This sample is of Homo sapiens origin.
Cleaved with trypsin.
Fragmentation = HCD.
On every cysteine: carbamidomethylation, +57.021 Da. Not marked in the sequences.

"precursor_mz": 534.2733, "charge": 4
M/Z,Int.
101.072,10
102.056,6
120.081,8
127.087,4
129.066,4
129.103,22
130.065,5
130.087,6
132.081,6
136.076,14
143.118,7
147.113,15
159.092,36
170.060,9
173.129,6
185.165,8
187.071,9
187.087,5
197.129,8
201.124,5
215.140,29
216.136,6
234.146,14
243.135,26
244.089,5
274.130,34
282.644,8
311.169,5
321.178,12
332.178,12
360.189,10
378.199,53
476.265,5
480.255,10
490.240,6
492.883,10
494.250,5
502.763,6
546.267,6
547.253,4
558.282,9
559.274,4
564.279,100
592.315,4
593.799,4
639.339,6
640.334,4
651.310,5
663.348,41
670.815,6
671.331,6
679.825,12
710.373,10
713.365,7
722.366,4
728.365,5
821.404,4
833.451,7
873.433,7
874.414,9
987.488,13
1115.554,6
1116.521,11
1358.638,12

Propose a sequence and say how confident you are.
  LEECVRSIQADGLVWGSSK (confidence 99%)

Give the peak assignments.
m/z 147.113: y1+
m/z 234.146: y2+
m/z 321.178: y3+
m/z 378.199: y4+
m/z 564.279: y5+
m/z 282.644: y5++
m/z 663.348: y6+
m/z 332.178: y6++
m/z 833.451: y8+
m/z 243.135: b2+
m/z 874.414: b7+
m/z 987.488: b8+
m/z 494.250: b8++
m/z 1115.554: b9+
m/z 558.282: b9++
m/z 593.799: b10++
m/z 651.310: b11++
m/z 1358.638: b12+
m/z 679.825: b12++
m/z 129.103: y1-H2O+
m/z 130.087: y1-NH3+
m/z 216.136: y2-H2O+
m/z 360.189: y4-H2O+
m/z 546.267: y5-H2O+
m/z 547.253: y5-NH3+
m/z 274.130: y5-NH3++
m/z 873.433: y16-NH3++
m/z 670.815: b12-H2O++
m/z 215.140: a2+
m/z 173.129: internal SI-CO
m/z 187.071: internal AD
m/z 201.124: internal SI
m/z 101.072: Imm-Q
m/z 102.056: Imm-E
m/z 159.092: Imm-W